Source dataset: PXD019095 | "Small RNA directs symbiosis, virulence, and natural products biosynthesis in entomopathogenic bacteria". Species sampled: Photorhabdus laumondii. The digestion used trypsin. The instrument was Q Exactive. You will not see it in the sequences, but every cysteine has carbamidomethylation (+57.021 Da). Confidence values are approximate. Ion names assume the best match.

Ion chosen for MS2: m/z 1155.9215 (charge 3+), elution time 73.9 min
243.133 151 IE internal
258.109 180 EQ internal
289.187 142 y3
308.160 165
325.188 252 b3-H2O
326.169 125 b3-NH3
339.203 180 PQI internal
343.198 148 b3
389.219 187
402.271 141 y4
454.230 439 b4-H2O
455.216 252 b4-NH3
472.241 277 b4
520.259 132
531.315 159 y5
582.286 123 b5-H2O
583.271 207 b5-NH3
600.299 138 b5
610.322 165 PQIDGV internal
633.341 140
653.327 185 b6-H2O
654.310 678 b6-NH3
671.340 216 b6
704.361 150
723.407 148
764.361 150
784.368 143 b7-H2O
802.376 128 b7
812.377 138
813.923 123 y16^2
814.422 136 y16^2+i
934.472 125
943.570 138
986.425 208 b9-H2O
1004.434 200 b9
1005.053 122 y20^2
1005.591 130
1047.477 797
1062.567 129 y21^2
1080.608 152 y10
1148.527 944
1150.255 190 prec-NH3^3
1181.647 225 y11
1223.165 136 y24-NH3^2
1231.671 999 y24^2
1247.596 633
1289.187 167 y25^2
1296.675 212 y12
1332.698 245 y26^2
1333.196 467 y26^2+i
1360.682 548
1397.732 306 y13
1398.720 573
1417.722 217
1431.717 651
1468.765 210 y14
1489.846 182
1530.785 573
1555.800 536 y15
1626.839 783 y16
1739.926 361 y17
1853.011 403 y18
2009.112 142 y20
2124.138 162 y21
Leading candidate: QTIEQAMSDPQIDGVLIASATDTHADLIELAAK (firm)
Calculated mass: 3464.7345 Da
Share of listed intensity explained: 62%
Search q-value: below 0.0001
Residues whose order the peaks leave open: Q1-I3, P10-I12, G14-V15, H24-I28, A31-K33